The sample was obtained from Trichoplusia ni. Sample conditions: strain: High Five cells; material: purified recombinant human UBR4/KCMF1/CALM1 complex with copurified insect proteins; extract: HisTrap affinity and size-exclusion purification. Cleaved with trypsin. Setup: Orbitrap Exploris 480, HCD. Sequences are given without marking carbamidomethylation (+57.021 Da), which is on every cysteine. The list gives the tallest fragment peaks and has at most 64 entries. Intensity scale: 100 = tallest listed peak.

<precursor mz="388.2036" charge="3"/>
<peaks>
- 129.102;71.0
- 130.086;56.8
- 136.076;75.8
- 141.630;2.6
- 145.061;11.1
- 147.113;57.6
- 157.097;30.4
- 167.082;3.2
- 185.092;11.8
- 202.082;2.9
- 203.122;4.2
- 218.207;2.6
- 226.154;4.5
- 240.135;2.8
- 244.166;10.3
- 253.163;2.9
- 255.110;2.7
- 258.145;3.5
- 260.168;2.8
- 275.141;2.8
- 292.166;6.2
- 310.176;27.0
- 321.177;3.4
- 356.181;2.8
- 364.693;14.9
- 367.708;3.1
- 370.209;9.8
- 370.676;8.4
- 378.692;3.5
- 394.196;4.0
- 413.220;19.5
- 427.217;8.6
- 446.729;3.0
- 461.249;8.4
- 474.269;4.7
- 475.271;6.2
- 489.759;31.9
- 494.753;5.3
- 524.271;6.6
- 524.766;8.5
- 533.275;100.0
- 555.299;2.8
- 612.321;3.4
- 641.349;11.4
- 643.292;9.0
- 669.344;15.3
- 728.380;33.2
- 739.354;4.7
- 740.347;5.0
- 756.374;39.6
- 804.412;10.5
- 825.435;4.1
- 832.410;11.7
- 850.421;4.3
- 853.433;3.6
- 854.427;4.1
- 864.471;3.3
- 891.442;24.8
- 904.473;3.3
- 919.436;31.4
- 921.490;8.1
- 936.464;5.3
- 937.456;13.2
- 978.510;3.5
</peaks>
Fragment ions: 129.102: y1-H2O, 130.086: y1-NH3, 136.076: imm. Y, 145.061: internal SG, 147.113: y1, 157.097: a2, 167.082: b2-H2O, 185.092: b2, 202.082: internal SGG, 292.166: y2-H2O, 310.176: y2, 370.676: b8^2, 427.217: b9^2, 461.249: y8^2, 489.759: y9^2, 524.271: y10-H2O^2, 524.766: y10-NH3^2, 533.275: y10^2, 740.347: b8, 825.435: a9, 853.433: b9, 864.471: y7, 921.490: y8, 978.510: y9
Ranked matches:
1. PSGGNNRGLYK, probability 0.99
Modifications: none | Formula: C49H79N17O16 | Precursor error: -0.1 ppm | Matched intensity: 61% | Cleavages seen: 7 of 10 | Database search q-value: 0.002 | Neutral mass: 1161.589 Da | Order not shown by the fragments: N5-G8